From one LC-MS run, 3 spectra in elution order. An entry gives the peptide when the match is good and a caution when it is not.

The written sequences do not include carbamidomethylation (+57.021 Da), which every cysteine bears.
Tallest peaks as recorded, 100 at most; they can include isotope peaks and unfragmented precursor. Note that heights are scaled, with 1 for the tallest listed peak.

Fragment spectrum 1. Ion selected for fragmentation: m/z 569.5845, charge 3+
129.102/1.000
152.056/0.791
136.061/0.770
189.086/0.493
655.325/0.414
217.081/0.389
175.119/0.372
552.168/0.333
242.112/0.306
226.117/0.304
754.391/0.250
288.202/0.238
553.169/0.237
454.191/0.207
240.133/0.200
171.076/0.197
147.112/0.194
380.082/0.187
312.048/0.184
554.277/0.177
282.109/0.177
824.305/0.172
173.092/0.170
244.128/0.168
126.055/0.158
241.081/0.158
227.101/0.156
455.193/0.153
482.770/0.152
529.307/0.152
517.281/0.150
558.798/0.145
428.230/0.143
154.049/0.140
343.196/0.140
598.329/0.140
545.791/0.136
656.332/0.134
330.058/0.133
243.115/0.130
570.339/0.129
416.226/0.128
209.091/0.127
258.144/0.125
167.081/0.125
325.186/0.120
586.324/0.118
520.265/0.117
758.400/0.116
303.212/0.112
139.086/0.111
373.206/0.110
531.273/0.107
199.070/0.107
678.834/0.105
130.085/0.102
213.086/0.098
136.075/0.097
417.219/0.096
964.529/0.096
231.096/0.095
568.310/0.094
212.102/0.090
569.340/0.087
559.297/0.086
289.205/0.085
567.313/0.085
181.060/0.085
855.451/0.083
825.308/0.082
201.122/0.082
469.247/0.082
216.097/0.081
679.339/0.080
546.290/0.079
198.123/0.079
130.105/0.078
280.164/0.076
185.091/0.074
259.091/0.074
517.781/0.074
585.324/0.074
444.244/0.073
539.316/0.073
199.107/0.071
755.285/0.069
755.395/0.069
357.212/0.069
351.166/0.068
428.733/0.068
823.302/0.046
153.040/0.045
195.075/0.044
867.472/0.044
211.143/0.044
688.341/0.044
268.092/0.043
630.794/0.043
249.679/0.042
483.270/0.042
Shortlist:
  SEEETS[Phospho]PLVTHQNR: strong, 95%
Precursor mass error: +0.5 ppm | Taxon: Rattus norvegicus
Matched peaks:
mz,ion
175.119,y1
189.086,a2
199.070,b2-H2O
217.081,b2
417.219,y3
482.770,y8²⁺
483.270,y8²⁺ 13C
517.281,y9-H3PO4²⁺
517.781,y9-H3PO4²⁺ 13C
554.277,y4
655.325,y5
656.332,y5 13C
754.391,y6
755.395,y6 13C
867.472,y7
964.529,y8

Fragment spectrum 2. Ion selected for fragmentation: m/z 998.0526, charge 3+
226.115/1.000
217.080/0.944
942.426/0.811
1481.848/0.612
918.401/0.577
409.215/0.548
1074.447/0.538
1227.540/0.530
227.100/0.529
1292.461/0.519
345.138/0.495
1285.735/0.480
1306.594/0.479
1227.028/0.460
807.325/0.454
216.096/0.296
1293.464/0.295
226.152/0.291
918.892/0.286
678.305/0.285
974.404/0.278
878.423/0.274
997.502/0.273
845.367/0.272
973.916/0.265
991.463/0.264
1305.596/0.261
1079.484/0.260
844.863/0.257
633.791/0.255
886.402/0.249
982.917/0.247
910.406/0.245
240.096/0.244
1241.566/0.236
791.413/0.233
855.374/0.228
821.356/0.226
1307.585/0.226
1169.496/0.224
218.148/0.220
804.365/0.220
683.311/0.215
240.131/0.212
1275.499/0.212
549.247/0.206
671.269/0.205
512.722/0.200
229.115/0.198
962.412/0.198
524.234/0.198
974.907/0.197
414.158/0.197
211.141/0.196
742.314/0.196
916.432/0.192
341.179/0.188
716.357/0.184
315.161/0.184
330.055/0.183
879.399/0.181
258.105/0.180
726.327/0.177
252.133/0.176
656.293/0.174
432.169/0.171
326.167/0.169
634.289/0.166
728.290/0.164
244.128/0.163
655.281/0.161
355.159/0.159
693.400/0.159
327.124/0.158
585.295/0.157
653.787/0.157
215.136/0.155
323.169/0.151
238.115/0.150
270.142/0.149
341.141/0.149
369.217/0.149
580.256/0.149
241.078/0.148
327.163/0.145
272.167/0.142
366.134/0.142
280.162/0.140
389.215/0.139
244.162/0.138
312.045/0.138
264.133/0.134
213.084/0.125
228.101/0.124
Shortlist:
  SEQSSMS[Phospho]IEFGQES[Phospho]PEHSLAM[Oxidation]DFSR: moderate, 80%
  SEQSS[Phospho]MSIEFGQES[Phospho]PEHSLAM[Oxidation]DFSR: very weak, 15%
The site of the modification is ambiguous.
Matched peaks under the best match:
mz,ion
217.080,b2
327.124,b3-H2O
345.138,b3
409.215,y3
414.158,b4-H2O
432.169,b4
524.234,y4
671.269,y5
742.314,y6
844.863,y15-H3PO4²⁺
845.367,y15-H3PO4²⁺ 13C
878.423,y8-CH4SO
918.401,y16-H3PO4²⁺
942.426,y8
982.917,y17-H3PO4²⁺
1079.484,y9
1275.499,y22-H3PO4²⁺
1292.461,b22²⁺

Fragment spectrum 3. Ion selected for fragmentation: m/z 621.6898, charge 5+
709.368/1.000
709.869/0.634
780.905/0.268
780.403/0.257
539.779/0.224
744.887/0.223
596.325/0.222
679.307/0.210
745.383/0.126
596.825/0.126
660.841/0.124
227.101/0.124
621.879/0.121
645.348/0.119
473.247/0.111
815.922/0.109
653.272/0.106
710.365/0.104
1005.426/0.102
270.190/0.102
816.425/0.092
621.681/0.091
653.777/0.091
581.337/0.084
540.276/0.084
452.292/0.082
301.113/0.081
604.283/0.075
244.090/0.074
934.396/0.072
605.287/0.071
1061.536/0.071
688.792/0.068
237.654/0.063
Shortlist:
  RLS[Phospho]LES[Phospho]EGANEGAAAAPELSALEEAFRR: strong, 90%
Precursor mass error: +3.6 ppm | Taxon: Rattus norvegicus
Matched peaks:
mz,ion
227.101,int. PE
244.090,int. NE
270.190,b2
301.113,int. NEG
452.292,b4-H3PO4
473.247,y12³⁺
539.779,y9²⁺
540.276,y9²⁺ 13C
581.337,b5-H3PO4
596.325,y10²⁺
596.825,y10²⁺ 13C
621.681,prec⁵⁺
621.879,prec⁵⁺ 13C
653.272,b12-H3PO4²⁺
653.777,b12-H3PO4²⁺ 13C
660.841,y11²⁺
679.307,b5
688.792,b13-H3PO4²⁺
709.368,y12²⁺
709.869,y12²⁺ 13C
710.365,y12²⁺ 13C2
744.887,y13²⁺
745.383,y13²⁺ 13C
780.403,y14²⁺
780.905,y14²⁺ 13C
815.922,y15²⁺
816.425,y15²⁺ 13C
934.396,b8-H3PO4
1005.426,b9-H3PO4

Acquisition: Species in the dataset: Macaca mulatta and Rattus norvegicus. Proteolytic enzyme: trypsin. Which instrument? Q Exactive.